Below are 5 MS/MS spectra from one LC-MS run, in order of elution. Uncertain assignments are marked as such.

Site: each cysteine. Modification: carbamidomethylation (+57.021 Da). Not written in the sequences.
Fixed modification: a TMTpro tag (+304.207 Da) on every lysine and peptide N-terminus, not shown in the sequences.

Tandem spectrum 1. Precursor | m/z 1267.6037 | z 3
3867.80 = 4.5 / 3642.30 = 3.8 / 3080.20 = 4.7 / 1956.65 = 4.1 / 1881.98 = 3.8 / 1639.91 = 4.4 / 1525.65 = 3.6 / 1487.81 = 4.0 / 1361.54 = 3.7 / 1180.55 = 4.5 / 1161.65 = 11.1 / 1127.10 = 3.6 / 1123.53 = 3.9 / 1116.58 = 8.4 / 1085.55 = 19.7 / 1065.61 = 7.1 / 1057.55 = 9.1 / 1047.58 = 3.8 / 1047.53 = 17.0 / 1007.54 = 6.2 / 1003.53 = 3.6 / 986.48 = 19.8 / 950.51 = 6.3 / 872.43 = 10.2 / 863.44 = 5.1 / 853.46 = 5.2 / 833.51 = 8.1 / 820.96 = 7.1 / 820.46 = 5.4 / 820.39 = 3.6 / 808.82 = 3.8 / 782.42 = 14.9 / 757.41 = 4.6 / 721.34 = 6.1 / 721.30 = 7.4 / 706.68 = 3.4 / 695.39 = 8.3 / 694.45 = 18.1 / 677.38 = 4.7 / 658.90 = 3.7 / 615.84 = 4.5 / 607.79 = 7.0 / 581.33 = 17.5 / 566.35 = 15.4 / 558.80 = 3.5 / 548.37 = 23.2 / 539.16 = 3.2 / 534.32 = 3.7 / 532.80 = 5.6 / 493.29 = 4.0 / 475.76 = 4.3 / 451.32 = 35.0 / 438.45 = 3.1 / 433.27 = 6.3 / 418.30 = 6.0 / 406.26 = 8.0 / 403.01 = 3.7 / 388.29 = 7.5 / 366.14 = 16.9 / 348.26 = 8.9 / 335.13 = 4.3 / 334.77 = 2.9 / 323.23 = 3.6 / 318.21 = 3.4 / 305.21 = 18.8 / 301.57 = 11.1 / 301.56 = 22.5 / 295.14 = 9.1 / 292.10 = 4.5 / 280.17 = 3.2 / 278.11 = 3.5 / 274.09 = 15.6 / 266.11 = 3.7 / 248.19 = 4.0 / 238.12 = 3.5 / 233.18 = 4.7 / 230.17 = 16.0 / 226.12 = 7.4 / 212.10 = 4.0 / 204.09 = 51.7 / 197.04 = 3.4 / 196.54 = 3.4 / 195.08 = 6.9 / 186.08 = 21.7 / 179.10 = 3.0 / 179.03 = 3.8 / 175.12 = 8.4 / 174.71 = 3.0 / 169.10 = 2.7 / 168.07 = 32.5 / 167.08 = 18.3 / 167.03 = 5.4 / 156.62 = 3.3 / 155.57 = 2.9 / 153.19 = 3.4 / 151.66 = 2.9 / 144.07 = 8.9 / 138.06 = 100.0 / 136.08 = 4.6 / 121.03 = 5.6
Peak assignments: y1 +R 175.12; y3 +SK 694.45; y7 2+ 532.80; y8 +P 1161.65; y8 2+ 581.33; b1 +T 406.26; b2 +S 493.29; b4 +TY 757.41; b5 +D 872.43; b6 +N 986.48; b7 +V 1085.55; y7-NH3 1047.58; y9-H3PO4 2+ 615.84; y14-H3PO4 1639.91; y14-H3PO4 2+ 820.46; a3 566.35; a7 1057.55; imm Y 136.08; cleaved tag 305.21; y14-H3PO4 2+ isotope 820.96
Top hit: TSTYDNVPTS[Phospho]PQSQGNPAGALS[Phospho]PPASDSKR via the M+2 peak (low, 60%); alternatively TSTYDNVPTSPQS[Phospho]QGNPAGALS[Phospho]PPASDSKR via the M+2 peak (very low, 15%); alternatively TSTYDNVPT[Phospho]SPQSQGNPAGALS[Phospho]PPASDSKR via the M+2 peak (very low, 15%)
The site of the modification is ambiguous.

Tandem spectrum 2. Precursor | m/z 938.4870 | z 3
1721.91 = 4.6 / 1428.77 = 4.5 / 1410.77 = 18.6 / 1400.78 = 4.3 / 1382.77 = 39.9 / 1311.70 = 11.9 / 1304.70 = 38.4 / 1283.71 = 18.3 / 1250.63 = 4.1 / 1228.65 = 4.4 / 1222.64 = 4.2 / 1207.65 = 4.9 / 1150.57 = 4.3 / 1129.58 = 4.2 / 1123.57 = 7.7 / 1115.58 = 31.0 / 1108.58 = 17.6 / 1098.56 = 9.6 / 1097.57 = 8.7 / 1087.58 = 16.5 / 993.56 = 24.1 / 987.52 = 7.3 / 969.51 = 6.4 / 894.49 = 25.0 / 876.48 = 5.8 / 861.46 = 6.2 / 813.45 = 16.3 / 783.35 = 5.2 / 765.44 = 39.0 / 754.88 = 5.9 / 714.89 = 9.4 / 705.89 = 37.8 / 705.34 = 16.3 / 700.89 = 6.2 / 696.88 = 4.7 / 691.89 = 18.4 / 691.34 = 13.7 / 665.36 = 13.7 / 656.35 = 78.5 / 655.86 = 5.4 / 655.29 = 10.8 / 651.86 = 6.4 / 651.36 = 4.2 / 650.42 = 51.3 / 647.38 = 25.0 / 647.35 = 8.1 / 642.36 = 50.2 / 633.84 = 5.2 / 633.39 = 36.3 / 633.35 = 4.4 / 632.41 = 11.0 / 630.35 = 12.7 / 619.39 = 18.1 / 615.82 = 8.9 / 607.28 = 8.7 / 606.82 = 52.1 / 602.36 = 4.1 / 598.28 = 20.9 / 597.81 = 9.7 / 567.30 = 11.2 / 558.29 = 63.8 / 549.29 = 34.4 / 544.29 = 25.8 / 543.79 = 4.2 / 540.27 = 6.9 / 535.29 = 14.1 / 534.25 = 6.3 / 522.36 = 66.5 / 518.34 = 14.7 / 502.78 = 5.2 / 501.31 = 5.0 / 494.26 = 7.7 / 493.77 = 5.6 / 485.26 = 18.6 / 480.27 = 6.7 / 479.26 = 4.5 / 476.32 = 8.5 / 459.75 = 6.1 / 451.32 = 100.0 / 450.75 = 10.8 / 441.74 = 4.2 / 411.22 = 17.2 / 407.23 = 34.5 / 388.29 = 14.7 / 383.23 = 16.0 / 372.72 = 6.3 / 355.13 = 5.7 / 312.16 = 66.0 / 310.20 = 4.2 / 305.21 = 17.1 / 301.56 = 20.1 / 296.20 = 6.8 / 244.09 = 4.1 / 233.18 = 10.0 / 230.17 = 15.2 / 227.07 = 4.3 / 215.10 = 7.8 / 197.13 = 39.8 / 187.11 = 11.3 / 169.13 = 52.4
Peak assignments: y1 +K 451.32; y2 +A 522.36; y3 +Q 650.42; y4 +D 765.44; y4 2+ 383.23; y5 +E 894.49; y6 +V 993.56; y7 +D 1108.58; y8 +V 1207.65; y9 +P 1304.70; b2 +GR 518.34; b3 +E 647.38; b4 2+ +P 372.72; b8 2+ 607.28; b10 2+ +PV 705.34; b11 2+ +V 754.88; y3-H2O 632.41; y3-NH3 633.39; y5-H2O 876.48; b2-NH3 501.31; b3-NH3 630.35; b5-H3PO4 813.45; b5-H3PO4 2+ 407.23; b6-H3PO4 2+ 450.75; b7-H3PO4 987.52; b7-H3PO4 2+ 494.26; b7-H2O 2+ 534.25; b8-H3PO4 1115.58; b8-H3PO4 2+ 558.29; b8-H2O 2+ 598.28; b9-H3PO4 2+ 606.82; b10-H3PO4 1311.70; b10-H3PO4 2+ 656.35; b11-H3PO4 1410.77; b11-H3PO4 2+ 705.89; b14-H3PO4 1721.91; b14-H3PO4 2+ 861.46; a3 619.39; internal-PV-CO 169.13; internal-VD-CO 187.11; internal-PV 197.13; internal-VD 215.10; internal-DQ 244.09; internal-PVV 296.20; internal-PVD 312.16; internal-VPVD 411.22; internal-PVDVE 540.27; internal-PVDVED 655.29; cleaved tag 305.21
Top hit: GREPS[Phospho]SSQPVVPVDVEDQAK via the M+1 peak (high, 90%)

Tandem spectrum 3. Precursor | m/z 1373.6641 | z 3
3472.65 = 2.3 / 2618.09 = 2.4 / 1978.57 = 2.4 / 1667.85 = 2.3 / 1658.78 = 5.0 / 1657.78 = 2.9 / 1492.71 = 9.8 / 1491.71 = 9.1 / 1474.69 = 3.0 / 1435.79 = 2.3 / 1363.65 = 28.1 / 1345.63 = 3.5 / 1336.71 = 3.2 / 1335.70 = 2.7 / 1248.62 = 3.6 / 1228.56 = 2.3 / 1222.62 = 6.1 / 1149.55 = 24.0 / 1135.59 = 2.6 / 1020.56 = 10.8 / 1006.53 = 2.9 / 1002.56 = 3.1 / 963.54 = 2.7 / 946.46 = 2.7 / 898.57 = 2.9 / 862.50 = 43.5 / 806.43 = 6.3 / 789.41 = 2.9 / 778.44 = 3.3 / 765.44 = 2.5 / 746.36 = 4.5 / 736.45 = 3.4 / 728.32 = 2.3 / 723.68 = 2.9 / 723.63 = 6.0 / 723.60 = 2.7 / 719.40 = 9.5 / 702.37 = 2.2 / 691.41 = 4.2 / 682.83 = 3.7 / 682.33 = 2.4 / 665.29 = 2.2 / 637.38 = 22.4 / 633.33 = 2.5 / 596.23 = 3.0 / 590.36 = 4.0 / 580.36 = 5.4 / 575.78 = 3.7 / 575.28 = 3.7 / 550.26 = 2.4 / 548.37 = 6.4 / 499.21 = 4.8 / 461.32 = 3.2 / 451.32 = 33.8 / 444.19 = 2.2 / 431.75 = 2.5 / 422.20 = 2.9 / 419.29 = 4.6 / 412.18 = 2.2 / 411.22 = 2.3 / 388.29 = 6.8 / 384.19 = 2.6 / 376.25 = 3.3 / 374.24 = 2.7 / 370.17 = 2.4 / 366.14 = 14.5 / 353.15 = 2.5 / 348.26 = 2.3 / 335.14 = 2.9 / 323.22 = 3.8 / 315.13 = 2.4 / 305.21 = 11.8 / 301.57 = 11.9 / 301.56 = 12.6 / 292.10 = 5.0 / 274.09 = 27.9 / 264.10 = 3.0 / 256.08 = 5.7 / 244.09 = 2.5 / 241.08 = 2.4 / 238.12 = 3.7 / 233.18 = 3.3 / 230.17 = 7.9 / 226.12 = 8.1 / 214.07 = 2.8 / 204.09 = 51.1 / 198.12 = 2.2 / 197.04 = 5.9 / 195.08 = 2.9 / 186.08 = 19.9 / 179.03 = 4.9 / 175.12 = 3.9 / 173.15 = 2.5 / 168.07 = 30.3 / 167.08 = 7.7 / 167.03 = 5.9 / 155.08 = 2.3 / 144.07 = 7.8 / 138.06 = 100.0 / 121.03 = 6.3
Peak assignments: y1 +K 451.32; y2 +E 580.36; y3 +G 637.38; y4 +Q 765.44; y5 +P 862.50; y5 2+ 431.75; y6 +T 963.54; y7 +G 1020.56; y8 +D 1135.59; y9 +S 1222.62; y10 +I 1335.70; b1 +R 461.32; b2 +E 590.36; b3 +E 719.40; b4 +S 806.43; b7 +PMD 1149.55; b7 2+ 575.28; b8 +V 1248.62; b9 +D 1363.65; b9 2+ 682.33; b10 +Q 1491.71; b10 2+ 746.36; y7-H2O 1002.56; b3-NH3 702.37; b4-NH3 789.41; b9-H2O 1345.63; b10-NH3 1474.69; b12-H2O 1657.78; a3 691.41; a4 778.44; internal-AQD 315.13; internal-PSAQ 384.19; internal-PQGE 412.18; internal-PSAQD 499.21; cleaved tag 305.21; b7 2+ isotope 575.78; b9 2+ isotope 682.83; y10 isotope 1336.71; b10 isotope 1492.71; b12-H2O isotope 1658.78
Top hit: REESPMDVDQPSPSAQDTQS[Phospho]IVISDGTPQGEK via the M+2 peak (low, 40%); alternatively REESPMDVDQPS[Phospho]PSAQDTQSIVISDGTPQGEK via the M+2 peak (very low, 20%); alternatively REESPMDVDQPSPSAQDT[Phospho]QSIVISDGTPQGEK via the M+2 peak (very low, 20%); alternatively REESPMDVDQPSPS[Phospho]AQDTQSIVISDGTPQGEK via the M+2 peak (very low, 15%)
The site of the modification is ambiguous.

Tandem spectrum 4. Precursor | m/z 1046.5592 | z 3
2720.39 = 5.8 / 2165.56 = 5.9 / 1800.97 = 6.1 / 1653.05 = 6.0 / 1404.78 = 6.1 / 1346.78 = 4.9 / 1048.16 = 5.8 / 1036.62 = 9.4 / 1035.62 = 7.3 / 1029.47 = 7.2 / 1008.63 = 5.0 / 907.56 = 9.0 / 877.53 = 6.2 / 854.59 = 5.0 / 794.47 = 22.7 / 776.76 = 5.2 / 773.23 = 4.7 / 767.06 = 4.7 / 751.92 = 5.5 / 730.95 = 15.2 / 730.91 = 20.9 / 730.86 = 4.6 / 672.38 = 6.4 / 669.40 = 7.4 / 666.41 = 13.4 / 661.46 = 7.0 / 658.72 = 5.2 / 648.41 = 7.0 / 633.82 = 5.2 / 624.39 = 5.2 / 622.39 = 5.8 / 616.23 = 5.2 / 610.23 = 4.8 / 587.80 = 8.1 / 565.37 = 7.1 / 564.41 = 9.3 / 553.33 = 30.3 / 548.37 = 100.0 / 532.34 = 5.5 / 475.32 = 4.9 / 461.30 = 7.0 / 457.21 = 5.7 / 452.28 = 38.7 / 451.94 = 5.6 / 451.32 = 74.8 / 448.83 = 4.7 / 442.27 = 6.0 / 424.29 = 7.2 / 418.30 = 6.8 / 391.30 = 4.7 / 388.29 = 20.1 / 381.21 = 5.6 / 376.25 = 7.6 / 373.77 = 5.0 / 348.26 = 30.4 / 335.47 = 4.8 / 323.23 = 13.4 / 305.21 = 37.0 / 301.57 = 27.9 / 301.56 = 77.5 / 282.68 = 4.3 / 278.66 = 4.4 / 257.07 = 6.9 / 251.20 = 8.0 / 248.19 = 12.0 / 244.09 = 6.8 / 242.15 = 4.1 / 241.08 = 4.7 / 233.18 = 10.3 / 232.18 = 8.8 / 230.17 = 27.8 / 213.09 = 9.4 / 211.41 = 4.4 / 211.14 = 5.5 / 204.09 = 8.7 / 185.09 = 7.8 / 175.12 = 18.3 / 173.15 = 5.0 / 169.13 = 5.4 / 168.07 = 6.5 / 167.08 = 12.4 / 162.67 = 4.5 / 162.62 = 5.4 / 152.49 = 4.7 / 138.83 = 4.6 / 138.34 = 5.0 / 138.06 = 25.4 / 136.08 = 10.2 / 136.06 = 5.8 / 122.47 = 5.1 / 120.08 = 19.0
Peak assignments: y1 +K 451.32; y2 +P 548.37; y3 +L 661.46; y5 +SE 877.53; b1 +F 452.28; b2 +T 553.33; b3 +I 666.41; b4 +Q 794.47; b5 +L 907.56; b6 +Q 1035.62; b3-H2O 648.41; b9-NH3 1346.78; a1 424.29; imm F 120.08; cleaved tag 305.21; b6 isotope 1036.62
Top hit: FTIQLQLSQKS[Phospho]S[Phospho]ESELPK via the M+2 peak (very low, 35%); alternatively FTIQLQLS[Phospho]QKS[Phospho]SESELPK via the M+2 peak (very low, 30%); alternatively FTIQLQLS[Phospho]QKSS[Phospho]ESELPK via the M+2 peak (very low, 25%)
The site of the modification is ambiguous.

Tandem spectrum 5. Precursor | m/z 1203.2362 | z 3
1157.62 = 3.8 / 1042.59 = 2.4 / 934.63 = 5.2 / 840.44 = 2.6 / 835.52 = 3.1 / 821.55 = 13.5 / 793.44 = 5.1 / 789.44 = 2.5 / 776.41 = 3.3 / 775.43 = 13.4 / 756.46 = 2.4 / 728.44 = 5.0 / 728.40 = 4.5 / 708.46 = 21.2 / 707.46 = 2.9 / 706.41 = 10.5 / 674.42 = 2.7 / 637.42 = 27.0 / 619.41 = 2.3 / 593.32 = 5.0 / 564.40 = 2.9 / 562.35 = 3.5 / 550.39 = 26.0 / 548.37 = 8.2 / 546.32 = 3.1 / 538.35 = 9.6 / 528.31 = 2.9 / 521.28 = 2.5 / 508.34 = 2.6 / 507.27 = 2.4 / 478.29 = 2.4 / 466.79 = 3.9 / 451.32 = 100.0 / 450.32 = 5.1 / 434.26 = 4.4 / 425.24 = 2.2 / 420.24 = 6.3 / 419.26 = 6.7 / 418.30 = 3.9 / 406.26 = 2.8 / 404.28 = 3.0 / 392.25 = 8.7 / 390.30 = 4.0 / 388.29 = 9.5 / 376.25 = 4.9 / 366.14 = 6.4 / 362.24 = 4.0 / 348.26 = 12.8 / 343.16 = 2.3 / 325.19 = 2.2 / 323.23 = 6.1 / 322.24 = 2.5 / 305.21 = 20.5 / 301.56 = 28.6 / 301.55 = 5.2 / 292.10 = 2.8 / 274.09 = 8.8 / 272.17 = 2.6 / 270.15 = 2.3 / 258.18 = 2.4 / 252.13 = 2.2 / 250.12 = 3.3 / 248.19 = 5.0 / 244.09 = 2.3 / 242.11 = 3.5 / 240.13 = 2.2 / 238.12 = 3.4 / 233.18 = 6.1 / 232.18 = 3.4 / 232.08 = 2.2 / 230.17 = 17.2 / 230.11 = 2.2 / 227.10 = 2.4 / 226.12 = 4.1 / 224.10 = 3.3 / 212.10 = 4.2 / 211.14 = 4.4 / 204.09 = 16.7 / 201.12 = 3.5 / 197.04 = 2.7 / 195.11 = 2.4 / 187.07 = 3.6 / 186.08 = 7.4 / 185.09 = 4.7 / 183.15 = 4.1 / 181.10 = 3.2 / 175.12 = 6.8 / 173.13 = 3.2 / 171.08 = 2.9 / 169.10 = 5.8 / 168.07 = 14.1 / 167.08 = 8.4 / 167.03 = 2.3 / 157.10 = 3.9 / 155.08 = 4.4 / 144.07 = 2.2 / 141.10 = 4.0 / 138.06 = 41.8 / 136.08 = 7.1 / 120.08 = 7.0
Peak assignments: y1 +K 451.32; y2 +V 550.39; y3 +S 637.42; y4 +A 708.46; y5 +L 821.55; y6 +I 934.63; b1 +N 419.26; b3 +SS 593.32; b4 +L 706.41; b5 +S 793.44; y3-H2O 619.41; b5-H2O 775.43; b5-NH3 776.41; b8-H2O 1042.59; b9-NH3 1157.62; a2 478.29; internal-SPG-H2O 224.10; internal-SPG 242.11; cleaved tag 305.21
Top hit: NSSLSPGLNT[Phospho]S[Phospho]N[Deamidated]GDGSETETTSAILASVK via the M+1 peak (low, 50%); alternatively NSSLSPGLN[Deamidated]T[Phospho]S[Phospho]NGDGSETETTSAILASVK via the M+1 peak (very low, 10%); alternatively another sequence or form (low, 40%)

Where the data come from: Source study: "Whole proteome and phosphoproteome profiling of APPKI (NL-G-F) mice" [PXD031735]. Source organism: Mus musculus. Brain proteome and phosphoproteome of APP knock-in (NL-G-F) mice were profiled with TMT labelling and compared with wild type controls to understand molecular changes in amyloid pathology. Experimental condition: material: brain. The proteins had been digested by trypsin. The mass spectrometer used was Q Exactive HF, with HCD as the fragmentation method.